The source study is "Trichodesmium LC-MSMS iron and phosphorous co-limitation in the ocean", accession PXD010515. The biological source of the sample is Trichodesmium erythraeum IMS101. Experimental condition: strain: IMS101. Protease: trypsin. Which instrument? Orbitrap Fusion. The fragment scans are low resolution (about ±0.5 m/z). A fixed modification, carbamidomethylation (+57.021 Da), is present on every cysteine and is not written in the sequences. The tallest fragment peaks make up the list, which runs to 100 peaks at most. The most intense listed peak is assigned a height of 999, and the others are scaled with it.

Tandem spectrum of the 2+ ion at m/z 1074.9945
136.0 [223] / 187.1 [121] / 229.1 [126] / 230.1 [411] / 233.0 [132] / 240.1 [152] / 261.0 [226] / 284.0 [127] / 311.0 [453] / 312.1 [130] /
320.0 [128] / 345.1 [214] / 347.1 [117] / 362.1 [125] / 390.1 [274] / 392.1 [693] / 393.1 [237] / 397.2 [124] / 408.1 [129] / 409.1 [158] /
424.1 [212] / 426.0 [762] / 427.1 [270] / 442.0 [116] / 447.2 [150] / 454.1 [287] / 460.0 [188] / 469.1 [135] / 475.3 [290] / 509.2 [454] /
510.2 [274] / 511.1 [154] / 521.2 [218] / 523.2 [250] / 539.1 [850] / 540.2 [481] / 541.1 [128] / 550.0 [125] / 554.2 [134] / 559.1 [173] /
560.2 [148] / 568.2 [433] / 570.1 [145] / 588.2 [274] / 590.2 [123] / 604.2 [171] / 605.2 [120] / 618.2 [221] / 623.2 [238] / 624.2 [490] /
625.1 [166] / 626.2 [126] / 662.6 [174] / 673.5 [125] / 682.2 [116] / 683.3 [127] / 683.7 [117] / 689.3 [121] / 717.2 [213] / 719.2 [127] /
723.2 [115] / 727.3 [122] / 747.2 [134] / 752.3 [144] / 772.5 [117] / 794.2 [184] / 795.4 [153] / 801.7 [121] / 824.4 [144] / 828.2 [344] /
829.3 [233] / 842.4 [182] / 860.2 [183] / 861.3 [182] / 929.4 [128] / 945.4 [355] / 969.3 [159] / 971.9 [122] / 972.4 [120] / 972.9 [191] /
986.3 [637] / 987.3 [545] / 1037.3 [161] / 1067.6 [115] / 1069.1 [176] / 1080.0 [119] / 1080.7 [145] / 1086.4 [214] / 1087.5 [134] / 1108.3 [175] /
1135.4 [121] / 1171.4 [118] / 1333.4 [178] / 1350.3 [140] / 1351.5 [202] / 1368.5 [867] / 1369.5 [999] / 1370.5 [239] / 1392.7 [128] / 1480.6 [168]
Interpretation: IDYM[Oxidation]IEPGEVGTGFDFQSK
ID confidence: very high
Modifications: oxidation on M4
Molecular formula: C96H141N21O33S
Monoisotopic mass: 2147.9721 Da
Intensity explained: 28%
Protein match: Elongation factor G 2 (fusA2, Q10W80)
Protein's organism: Trichodesmium erythraeum
Observed mass: 2147.974 Da
Peak annotations:
y3: 362.1
y4: 509.2
y5: 624.2
y7: 828.2
y8: 929.4
y9: 986.3
y13: 1368.5
b2: 229.1
b3: 392.1
b4: 539.1
y3-NH3: 345.1
y9-NH3: 969.3
y13-NH3: 1351.5
y14-NH3: 1480.6
Y immonium: 136.0
b3 13C: 393.1
y5 13C: 625.1
y7 13C: 829.3